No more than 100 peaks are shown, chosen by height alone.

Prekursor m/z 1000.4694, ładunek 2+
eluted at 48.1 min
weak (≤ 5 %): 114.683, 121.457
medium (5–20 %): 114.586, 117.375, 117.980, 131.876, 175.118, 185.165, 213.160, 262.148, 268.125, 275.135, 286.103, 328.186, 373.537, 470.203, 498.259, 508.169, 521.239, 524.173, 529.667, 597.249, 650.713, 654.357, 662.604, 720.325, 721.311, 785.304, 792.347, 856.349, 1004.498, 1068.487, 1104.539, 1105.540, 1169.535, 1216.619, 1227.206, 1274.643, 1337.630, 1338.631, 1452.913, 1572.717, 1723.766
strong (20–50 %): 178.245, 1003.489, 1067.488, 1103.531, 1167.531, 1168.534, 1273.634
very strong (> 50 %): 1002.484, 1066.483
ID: VIDTSM(ox)GLTPLAGMMM(ox)GSR
Estimated confidence: 0.50
Alternative assignments: VIDTSM(ox)GLTPLAGMM(ox)MGSR (prob. 0.45)
Source protein: Acetate kinase (ackA, A0A1P8JJ29) | Residues: 223-241 | Species: Prevotella intermedia
Fragment matches under the best match:
1002.484  y10-64
1066.483  y10
1003.489  y10-64 isotope
1167.531  y11
1067.488  y10 isotope
1103.531  y11-64
1273.634  y13-64
1168.534  y11 isotope
185.165  a2
856.349  y8
721.311  y7-64
1104.539  y11-64 isotope
1274.643  y13-64 isotope
1105.540  y11-64 2nd isotope
597.249  y5
792.347  y8-64
1068.487  y10 2nd isotope
1169.535  y11 2nd isotope
1338.631  y13 isotope
1004.498  y10-64 2nd isotope
1337.630  y13
720.325  b7
175.118  y1
498.259  b5-18
785.304  y7
328.186  b3
1216.619  y12-64
213.160  b2
262.148  y2

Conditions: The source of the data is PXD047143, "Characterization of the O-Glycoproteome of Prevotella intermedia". The sample was sourced from Prevotella intermedia ATCC 25611 = DSM 20706. Recorded for this sample: strain: ATCC 25611. The enzyme used for digestion was trypsin. Tandem mass spectra were obtained on Orbitrap Fusion Lumos.